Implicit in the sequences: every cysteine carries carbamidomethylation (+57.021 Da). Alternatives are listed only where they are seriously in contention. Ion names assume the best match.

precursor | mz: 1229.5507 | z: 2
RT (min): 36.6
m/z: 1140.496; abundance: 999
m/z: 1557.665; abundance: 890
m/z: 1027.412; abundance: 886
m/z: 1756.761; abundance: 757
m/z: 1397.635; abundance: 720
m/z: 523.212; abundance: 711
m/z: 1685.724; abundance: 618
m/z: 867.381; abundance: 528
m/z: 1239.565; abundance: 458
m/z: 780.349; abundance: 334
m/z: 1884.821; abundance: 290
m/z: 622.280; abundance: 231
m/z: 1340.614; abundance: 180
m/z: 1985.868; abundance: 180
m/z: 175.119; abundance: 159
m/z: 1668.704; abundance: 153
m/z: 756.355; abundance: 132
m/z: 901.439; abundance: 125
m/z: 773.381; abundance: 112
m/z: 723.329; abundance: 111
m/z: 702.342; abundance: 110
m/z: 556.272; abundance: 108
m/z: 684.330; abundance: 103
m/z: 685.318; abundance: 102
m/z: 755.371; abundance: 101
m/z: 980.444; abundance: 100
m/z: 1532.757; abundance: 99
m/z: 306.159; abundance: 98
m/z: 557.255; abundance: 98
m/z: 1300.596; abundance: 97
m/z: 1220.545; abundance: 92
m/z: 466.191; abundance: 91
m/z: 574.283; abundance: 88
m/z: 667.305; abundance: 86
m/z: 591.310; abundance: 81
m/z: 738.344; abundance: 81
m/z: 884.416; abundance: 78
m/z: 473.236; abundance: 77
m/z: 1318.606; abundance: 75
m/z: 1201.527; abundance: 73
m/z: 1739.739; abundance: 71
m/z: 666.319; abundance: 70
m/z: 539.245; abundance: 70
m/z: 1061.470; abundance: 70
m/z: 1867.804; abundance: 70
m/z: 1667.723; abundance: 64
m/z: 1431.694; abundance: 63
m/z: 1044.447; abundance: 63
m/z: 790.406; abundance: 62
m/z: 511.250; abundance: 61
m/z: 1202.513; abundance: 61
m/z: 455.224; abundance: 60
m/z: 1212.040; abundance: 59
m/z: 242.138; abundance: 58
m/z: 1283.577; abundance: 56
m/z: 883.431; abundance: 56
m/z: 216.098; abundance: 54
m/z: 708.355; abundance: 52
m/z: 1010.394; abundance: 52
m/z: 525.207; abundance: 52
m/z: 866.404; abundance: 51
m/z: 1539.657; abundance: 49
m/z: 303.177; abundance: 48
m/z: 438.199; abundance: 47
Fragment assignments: [(175.119, "y1"), (306.159, "y2"), (466.191, "y3"), (523.212, "y4"), (622.280, "y5"), (723.329, "y6"), (780.349, "y7"), (867.381, "y8"), (1027.412, "y9"), (1140.496, "y10"), (1239.565, "y11"), (1340.614, "y12"), (1397.635, "y13"), (1557.665, "y14"), (1685.724, "y15"), (1756.761, "y16"), (1884.821, "y17"), (1985.868, "y18"), (473.236, "b5"), (574.283, "b6"), (702.342, "b7"), (773.381, "b8"), (901.439, "b9"), (1061.470, "b10"), (1318.606, "b13"), (1431.694, "b14"), (1010.394, "y9-NH3"), (1539.657, "y14-H2O"), (1667.723, "y15-H2O"), (1668.704, "y15-NH3"), (1739.739, "y16-NH3"), (1867.804, "y17-NH3"), (455.224, "b5-H2O"), (556.272, "b6-H2O"), (557.255, "b6-NH3"), (684.330, "b7-H2O"), (685.318, "b7-NH3"), (755.371, "b8-H2O"), (756.355, "b8-NH3"), (883.431, "b9-H2O"), (884.416, "b9-NH3"), (1044.447, "b10-NH3"), (1201.527, "b12-H2O"), (1202.513, "b12-NH3"), (1300.596, "b13-H2O"), (1220.545, "prec-H2O 2+"), (216.098, "int TN")]
Top hit: LGSTNTQAQCGTVLCSGTVGCMR
Est. probability: 0.99
Modified residues: only the fixed ones | Mass error: -0.0 ppm | Intensity explained: 90% | Bond coverage: 18 of 22 | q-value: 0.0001 | Taxon: Synechocystis sp. | Precursor neutral mass: 2457.087 Da

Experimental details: Material from Synechocystis sp. PCC 6803 substr. GT-I was analysed. Recorded for this sample: strain: PCC 6803 substrain GT-I; material: cells; medium: BG-11; setting: turbidostat photobioreactor, artificial day-night light regime, 7% CO2. Digestion enzyme: trypsin. MS/MS on Q Exactive HF, fragmentation by HCD.